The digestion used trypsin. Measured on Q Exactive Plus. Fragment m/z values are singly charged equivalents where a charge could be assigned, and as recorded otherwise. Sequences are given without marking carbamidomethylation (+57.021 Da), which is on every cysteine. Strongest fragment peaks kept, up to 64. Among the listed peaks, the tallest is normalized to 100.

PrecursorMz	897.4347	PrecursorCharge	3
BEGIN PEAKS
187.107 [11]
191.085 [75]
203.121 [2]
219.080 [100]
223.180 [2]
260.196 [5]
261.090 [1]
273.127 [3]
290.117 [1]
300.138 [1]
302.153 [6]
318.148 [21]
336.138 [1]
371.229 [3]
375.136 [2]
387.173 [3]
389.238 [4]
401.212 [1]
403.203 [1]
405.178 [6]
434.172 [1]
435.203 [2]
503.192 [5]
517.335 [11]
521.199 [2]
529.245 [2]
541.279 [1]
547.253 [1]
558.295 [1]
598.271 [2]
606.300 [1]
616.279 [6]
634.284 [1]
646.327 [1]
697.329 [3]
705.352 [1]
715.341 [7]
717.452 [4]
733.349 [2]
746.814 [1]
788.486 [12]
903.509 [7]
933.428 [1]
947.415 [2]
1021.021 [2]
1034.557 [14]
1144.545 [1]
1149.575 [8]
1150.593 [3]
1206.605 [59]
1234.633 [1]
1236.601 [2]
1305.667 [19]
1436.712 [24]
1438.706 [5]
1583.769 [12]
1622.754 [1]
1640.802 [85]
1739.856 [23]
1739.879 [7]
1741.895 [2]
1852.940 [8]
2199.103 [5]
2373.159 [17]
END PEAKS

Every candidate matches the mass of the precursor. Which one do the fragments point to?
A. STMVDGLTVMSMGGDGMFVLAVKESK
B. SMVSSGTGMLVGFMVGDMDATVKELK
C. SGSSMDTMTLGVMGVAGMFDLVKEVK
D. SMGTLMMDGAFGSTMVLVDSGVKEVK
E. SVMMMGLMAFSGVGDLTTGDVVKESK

Best fit: B
b and y ions that find a matching peak: 0 for A, 22 for B, 0 for C, 2 for D and 3 for E.

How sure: high
Fragment assignments: VS internal (187.107), a2 (191.085), b2 (219.080), y2 (260.196), TGM internal (290.117), b3-H2O (300.138), GML internal (302.153), b3 (318.148), GFM internal (336.138), y3-H2O (371.229), b4-H2O (387.173), y3 (389.238), TGML internal (403.203), b4 (405.178), VGFM internal (435.203), y4 (517.335), y6 (717.452), y7 (788.486), y8 (903.509), b10-H2O (933.428), y19(2+) (1021.021), y9 (1034.557), y10 (1149.575), y11 (1206.605), y24(2+) (1236.601), y12 (1305.667), y13 (1436.712), y14 (1583.769), y15 (1640.802), y16 (1739.879), y17 (1852.940), y21 (2199.103), y23 (2373.159)